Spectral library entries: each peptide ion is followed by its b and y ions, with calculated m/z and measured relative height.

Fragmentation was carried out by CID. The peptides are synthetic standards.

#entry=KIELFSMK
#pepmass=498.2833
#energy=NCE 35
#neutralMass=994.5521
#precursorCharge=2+
|mass/charge|Height (%)|label|
|:-:|:-:|:-:|
|147.113|5|y1|
|242.186|7|b2|
|278.153|7|y2|
|359.710|2|b6++|
|365.185|13|y3|
|371.229|7|b3|
|425.231|2|b7++|
|434.236|6|y7++|
|484.313|12|b4|
|512.254|15|y4|
|625.338|25|y5|
|631.381|11|b5|
|718.413|10|b6|
|754.380|95|y6|
|849.454|26|b7|
|867.464|100|y7|

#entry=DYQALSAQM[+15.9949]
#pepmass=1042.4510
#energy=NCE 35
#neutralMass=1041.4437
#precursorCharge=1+
|mass/charge|Height (%)|label|
|:-:|:-:|:-:|
|294.112|3|y2|
|365.149|10|y3|
|407.156|7|b3|
|452.181|57|y4|
|478.193|24|b4|
|565.265|29|y5|
|591.277|71|b5|
|636.302|40|y6|
|678.309|67|b6|
|749.346|90|b7|
|764.361|24|y7|
|877.405|100|b8|
|927.424|5|y8|

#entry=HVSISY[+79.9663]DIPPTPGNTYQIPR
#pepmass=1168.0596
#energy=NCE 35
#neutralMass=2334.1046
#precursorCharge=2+
|mass/charge|Height (%)|label|
|:-:|:-:|:-:|
|385.256|1|y3|
|513.314|1|y4|
|524.283|1|b5|
|645.792|1|b11++|
|670.852|1|y12++|
|676.378|2|y5|
|767.312|2|b6|
|777.425|2|y6|
|882.339|16|b7|
|948.490|3|y8|
|949.938|3|y16++|
|995.423|62|b8|
|1045.542|19|y9|
|1092.476|4|b9|
|1146.590|2|y10|
|1243.643|6|y11|
|1290.577|5|b11|
|1340.696|100|y12|
|1453.780|9|y13|
|1568.807|3|y14|
|1898.868|2|y16|
|1950.863|1|b17|

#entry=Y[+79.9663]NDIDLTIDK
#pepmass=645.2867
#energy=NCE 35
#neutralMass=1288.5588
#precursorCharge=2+
|mass/charge|Height (%)|label|
|:-:|:-:|:-:|
|262.140|24|y2|
|295.181|3|y5++|
|358.080|45|b2|
|375.224|23|y3|
|409.237|2|y7++|
|473.107|34|b3|
|476.271|63|y4|
|523.772|7|y9++|
|586.191|37|b4|
|589.356|44|y5|
|701.218|24|b5|
|704.383|100|y6|
|814.302|35|b6|
|817.467|37|y7|
|915.350|19|b7|
|932.494|62|y8|
|1028.434|16|b8|
|1046.536|10|y9|
|1143.461|10|b9|

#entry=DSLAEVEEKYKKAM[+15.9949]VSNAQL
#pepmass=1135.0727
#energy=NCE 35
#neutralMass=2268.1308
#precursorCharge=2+
|mass/charge|Height (%)|label|
|:-:|:-:|:-:|
|516.230|6|b5|
|532.273|6|y5|
|615.298|12|b6|
|744.341|12|b7|
|849.413|6|y8|
|869.440|18|b15++|
|873.384|18|b8|
|877.461|18|y15++|
|912.956|29|b16++|
|941.983|6|y16++|
|969.977|18|b17++|
|977.508|41|y9|
|1001.479|6|b9|
|1005.496|29|b18++|
|1069.525|100|b19++|
|1077.559|71|y19++|
|1105.603|29|y10|
|1164.542|41|b10|
|1268.667|29|y11|
|1292.637|35|b11|
|1396.762|24|y12|
|1420.732|41|b12|
|1491.769|24|b13|
|1525.804|18|y13|
|1638.804|12|b14|
|1654.847|12|y14|
|1737.873|18|b15|

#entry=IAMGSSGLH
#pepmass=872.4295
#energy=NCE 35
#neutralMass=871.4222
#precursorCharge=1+
|mass/charge|Height (%)|label|
|:-:|:-:|:-:|
|269.161|5|y2|
|326.182|19|y3|
|373.190|18|b4|
|413.214|25|y4|
|460.222|4|b5|
|500.246|18|y5|
|547.254|2|b6|
|557.268|54|y6|
|604.276|49|b7|
|688.308|100|y7|
|717.360|96|b8|
|759.345|27|y8|

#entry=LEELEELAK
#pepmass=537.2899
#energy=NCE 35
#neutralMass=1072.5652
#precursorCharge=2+
|mass/charge|Height (%)|label|
|:-:|:-:|:-:|
|218.150|3|y2|
|243.134|32|b2|
|331.234|2|y3|
|372.177|11|b3|
|460.277|6|y4|
|480.748|1|y8++|
|485.261|7|b4|
|589.319|16|y5|
|614.303|3|b5|
|702.403|19|y6|
|743.346|2|b6|
|831.446|100|y7|
|856.430|4|b7|
|927.467|5|b8|
|960.488|7|y8|

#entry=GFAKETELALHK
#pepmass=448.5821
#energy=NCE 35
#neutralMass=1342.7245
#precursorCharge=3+
|mass/charge|Height (%)|label|
|:-:|:-:|:-:|
|147.113|3|y1|
|205.097|14|b2|
|234.650|3|y4++|
|267.140|2|b5++|
|276.134|4|b3|
|284.172|6|y2|
|291.192|22|y5++|
|382.185|3|b7++|
|397.256|25|y3|
|404.229|2|b4|
|406.237|6|y7++|
|438.727|6|b8++|
|468.293|49|y4|
|470.759|4|y8++|
|474.245|2|b9++|
|530.787|2|b10++|
|533.272|4|b5|
|534.806|9|y9++|
|570.325|100|y10++|
|581.377|31|y5|
|599.317|17|b11++|
|634.320|4|b6|
|710.420|2|y6|
|763.362|42|b7|
|876.446|7|b8|
|940.510|1|y8|
|947.483|2|b9|
|1060.567|2|b10|